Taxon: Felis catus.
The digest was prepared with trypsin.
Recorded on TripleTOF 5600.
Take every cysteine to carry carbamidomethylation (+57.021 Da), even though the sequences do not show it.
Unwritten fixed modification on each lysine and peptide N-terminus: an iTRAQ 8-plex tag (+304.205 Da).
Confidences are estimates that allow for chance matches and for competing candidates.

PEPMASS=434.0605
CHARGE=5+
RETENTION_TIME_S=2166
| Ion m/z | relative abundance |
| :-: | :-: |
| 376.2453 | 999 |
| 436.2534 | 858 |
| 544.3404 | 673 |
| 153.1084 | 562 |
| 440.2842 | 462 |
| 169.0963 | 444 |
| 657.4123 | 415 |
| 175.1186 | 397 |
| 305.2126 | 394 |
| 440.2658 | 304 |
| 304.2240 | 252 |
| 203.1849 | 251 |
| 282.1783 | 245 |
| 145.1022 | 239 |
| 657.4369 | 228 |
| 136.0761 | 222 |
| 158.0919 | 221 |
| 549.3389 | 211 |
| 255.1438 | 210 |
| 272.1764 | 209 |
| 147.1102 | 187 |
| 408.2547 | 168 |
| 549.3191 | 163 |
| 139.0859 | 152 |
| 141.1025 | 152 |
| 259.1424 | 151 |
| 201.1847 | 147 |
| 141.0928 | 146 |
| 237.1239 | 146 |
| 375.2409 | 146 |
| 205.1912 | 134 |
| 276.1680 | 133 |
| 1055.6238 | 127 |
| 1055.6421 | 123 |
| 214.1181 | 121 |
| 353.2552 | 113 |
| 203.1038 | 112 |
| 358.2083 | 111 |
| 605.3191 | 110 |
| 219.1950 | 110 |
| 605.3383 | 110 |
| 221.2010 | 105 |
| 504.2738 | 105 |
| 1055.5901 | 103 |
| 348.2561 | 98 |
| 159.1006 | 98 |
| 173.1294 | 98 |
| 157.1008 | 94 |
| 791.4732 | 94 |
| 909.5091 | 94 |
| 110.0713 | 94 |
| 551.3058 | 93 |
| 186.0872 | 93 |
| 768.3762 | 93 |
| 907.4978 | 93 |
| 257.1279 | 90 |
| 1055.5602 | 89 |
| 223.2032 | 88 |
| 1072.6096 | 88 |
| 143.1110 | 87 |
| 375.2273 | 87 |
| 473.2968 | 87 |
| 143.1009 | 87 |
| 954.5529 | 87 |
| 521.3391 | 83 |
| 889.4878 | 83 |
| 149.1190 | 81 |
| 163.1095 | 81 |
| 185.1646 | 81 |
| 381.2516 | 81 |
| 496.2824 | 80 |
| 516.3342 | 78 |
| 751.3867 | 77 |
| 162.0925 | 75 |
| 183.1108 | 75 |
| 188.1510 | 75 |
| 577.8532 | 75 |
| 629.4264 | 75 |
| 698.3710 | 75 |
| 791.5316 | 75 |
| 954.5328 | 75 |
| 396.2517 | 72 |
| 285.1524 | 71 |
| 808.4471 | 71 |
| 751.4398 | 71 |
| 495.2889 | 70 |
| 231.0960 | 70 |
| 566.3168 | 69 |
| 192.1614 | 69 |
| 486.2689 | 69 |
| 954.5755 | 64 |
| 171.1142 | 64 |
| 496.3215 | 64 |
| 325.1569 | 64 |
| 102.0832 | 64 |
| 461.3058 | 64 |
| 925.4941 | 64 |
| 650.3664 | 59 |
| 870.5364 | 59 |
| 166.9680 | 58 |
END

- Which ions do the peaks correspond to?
  immonium Y at 136.0761 | y1-NH3 at 158.0919 | y1 at 175.1186 | y2-NH3 at 255.1438 | y2 at 272.1764 | whole tag at 305.2126 | a1 at 348.2561 | b1 at 376.2453 | internal-PALV at 381.2516 | y4++ at 396.2517 | b2 at 473.2968 | b3 at 544.3404 | y7++ at 577.8532 | a4 at 629.4264 | b4 at 657.4123 | b6 at 870.5364 | y5 at 954.5755 | y6 at 1055.6238

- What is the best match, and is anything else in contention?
  APALVNAAVTYSKPR
Estimated confidence: 0.99